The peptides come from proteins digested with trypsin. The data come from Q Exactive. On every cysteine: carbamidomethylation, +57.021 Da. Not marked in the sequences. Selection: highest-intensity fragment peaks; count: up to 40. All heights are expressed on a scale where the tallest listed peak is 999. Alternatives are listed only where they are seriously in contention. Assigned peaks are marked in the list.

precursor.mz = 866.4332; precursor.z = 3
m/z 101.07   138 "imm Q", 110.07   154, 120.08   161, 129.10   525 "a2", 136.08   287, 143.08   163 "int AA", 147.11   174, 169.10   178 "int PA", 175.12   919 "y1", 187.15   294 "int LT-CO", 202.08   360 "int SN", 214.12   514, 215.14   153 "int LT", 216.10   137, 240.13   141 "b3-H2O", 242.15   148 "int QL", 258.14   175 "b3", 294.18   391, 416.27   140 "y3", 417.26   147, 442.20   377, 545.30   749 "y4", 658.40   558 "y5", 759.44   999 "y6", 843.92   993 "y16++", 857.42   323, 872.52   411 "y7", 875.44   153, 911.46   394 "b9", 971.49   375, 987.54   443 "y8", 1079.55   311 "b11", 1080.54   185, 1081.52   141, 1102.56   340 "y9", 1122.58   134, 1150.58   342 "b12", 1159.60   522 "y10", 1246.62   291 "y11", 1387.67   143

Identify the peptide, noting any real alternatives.
VGTSPRPESPAASNSGDDLTIEQLR - 0.99

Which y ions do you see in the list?
y1, y3, y4, y5, y6, y7, y8, y9, y10, y11 and y16.